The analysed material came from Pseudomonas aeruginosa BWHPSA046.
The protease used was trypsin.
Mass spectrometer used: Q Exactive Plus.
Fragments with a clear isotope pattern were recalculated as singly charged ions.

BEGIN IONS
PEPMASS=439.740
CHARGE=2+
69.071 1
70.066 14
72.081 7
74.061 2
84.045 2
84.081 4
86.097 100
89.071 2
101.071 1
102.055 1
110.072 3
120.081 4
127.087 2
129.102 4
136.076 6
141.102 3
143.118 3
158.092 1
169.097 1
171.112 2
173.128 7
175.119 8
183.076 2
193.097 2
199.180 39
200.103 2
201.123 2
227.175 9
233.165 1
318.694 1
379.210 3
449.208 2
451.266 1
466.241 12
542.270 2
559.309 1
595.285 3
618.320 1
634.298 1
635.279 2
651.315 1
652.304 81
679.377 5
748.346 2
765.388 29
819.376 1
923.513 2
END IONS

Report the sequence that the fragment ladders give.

The precursor at m/z 439.740 with charge 2+ has a neutral mass of 877.465 Da.

The y series is read from the C-terminus and starts from water plus a proton (19.018):
y1 175.119: +156.101 = R
y3 379.210: +204.091 = a gap that may be F + G (this step gives no order)
y4 466.241: +87.031 = S
y5 595.285: +129.044 = E
y6 652.304: +57.019 = G
y7 765.388: +113.084 = L/I
Taking the last y ion from MH+ leaves 113.08 = L/I

That gives LLGES<204.091>R; these steps do not settle the rest. Any L could be I.

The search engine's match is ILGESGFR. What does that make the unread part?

204.091: GF, 204.090 by calculation
Peptide mass: 877.466 Da (calculated).

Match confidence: 99%
Interpreted peaks: immonium L/I 86.097, y6 652.304, a2 199.180, y7 765.388, y4 466.241, b2 227.175, y1 175.119, immonium F 120.081, y5 595.285, internal LG-CO 143.118, y3 379.210, internal LG 171.112, immonium E-H2O 84.045, y6-NH3 635.279, immonium E 102.055, y1-NH3 158.092, y6-H2O 634.298